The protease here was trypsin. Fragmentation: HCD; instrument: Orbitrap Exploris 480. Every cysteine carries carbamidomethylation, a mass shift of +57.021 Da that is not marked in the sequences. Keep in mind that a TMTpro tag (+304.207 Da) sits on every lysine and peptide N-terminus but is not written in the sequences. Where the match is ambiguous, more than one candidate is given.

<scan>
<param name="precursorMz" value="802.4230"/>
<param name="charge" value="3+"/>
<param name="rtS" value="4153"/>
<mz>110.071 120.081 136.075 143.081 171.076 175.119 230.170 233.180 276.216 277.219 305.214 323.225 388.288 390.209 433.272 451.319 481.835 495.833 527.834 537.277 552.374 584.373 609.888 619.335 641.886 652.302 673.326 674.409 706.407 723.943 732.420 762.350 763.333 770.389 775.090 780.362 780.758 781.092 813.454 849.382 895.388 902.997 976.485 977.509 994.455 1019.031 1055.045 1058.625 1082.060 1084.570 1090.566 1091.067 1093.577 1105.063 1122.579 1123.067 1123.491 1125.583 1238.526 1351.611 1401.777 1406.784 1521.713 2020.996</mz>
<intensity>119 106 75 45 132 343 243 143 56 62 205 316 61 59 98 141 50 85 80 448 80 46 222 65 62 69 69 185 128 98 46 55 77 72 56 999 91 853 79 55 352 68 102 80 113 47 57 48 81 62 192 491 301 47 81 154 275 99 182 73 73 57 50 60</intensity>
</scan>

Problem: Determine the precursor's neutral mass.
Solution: Neutral mass: 2404.247 Da; formula: (m/z − 1.00728) × 3.

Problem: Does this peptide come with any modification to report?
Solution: Yes: oxidation on M1 and deamidation on N9.

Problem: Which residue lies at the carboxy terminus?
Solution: Arginine, written R.

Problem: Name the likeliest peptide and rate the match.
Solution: {"M[Oxidation]KGLIDEVN[Deamidated]QDFTNR": 0.99}

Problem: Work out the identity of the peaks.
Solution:
  175.119 y1
  390.209 y3
  537.277 y4
  652.302 y5
  780.362 y6
  895.388 y7
  994.455 y8
  1123.491 y9
  1238.526 y10
  1351.611 y11
  1521.713 y13
  977.509 y14++
  527.834 b4++
  584.373 b5++
  641.886 b6++
  706.407 b7++
  813.454 b9++
  762.350 y6-H2O
  763.333 y6-NH3
  781.092 prec-CH4SO+++
  120.081 Imm-F
  305.214 cleaved tag

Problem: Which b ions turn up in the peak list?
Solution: b4, b5, b6, b7 and b9.